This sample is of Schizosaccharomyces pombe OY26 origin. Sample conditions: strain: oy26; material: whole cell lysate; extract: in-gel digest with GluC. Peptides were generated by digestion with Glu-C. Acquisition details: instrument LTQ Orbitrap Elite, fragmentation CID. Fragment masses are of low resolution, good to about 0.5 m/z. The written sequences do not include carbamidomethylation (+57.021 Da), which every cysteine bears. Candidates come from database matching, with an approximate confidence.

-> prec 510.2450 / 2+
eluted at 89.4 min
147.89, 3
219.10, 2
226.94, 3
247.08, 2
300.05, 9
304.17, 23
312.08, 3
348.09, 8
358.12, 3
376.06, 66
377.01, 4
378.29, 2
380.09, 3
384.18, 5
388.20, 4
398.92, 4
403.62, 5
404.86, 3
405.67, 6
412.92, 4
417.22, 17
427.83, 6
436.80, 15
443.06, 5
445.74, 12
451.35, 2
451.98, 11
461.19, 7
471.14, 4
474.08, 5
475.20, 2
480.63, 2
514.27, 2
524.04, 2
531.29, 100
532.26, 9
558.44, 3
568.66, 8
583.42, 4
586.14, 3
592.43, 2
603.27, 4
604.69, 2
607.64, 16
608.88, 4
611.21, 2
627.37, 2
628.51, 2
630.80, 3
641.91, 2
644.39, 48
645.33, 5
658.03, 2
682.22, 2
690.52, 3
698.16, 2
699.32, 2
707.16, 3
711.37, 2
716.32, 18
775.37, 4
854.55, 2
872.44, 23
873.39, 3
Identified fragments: 304.17 -> y2 +RE; 417.22 -> y3 +I; 531.29 -> y4 +N; 644.39 -> y5 +I; 775.37 -> y6 +M; 388.20 -> y6++; 445.74 -> y7++ +D; 376.06 -> b3 +[Acetyl]-SDM; 603.27 -> b5 +IN; 716.32 -> b6 +I; 872.44 -> b7 +R; 627.37 -> y5-NH3; 358.12 -> b3-H2O; 471.14 -> b4-H2O; 586.14 -> b5-NH3; 699.32 -> b6-NH3; 348.09 -> a3; 461.19 -> a4; 436.80 -> b7++ or y7-H2O++; 377.01 -> b3 isotope; 532.26 -> y4 isotope; 645.33 -> y5 isotope
Top hit: [Acetyl]-SDMINIRE
Estimated confidence: 99%
Modifications: acetylation on the N-terminus
Chemical formula: C41H70N12O16S
Theoretical neutral mass: 1018.4753 Da
Mass error: +0.1 ppm
Matched intensity: 71%
Bonds covered: 7 of 7
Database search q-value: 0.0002
Source protein: Adenylyl cyclase-associated protein (cap1, P36621)
Residues: 2-9
Species: Schizosaccharomyces pombe
Precursor neutral mass: 1018.475 Da
Order not fixed by the main ion series: none